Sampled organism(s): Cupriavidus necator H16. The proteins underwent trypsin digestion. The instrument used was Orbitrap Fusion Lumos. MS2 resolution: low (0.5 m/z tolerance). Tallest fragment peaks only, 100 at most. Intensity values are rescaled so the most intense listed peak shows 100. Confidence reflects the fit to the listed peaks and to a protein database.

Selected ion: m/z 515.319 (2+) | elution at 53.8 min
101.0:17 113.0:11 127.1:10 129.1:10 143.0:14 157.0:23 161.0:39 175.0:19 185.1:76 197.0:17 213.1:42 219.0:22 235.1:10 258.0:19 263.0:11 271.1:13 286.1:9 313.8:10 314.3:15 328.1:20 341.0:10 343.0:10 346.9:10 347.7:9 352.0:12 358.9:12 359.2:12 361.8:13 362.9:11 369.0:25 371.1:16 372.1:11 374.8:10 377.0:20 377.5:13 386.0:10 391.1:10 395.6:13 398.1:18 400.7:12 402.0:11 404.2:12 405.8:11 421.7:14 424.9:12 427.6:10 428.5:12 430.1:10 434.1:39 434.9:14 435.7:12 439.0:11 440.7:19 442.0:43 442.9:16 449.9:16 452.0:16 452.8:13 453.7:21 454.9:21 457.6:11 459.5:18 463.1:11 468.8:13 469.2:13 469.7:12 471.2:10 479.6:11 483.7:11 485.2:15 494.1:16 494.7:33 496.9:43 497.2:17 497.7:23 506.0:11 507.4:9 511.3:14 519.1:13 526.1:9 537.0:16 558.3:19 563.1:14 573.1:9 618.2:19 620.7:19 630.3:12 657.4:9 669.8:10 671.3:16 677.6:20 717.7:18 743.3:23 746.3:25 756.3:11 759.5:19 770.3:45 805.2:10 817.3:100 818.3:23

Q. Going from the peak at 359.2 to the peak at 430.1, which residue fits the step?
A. The distance between the peaks is 70.9, which fits the residue mass of alanine (A), 71.0.

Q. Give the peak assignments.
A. 161.0 (y2 +AA) | 359.2 (y4 +VV) | 430.1 (y5 +A) | 817.3 (y9) | 213.1 (b2 +VL) | 442.0 (b4 +KT) | 671.3 (b7 +TGA) | 770.3 (b8 +V) | 185.1 (a2) | 442.9 (b4 iso1) | 818.3 (y9 iso1)

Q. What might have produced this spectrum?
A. VLKTTGAVVAA [near certain]

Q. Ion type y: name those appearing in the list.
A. y2, y4, y5 and y9.

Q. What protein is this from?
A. Large ribosomal subunit protein uL24 (rplX, Q0K630), residues 92 to 102.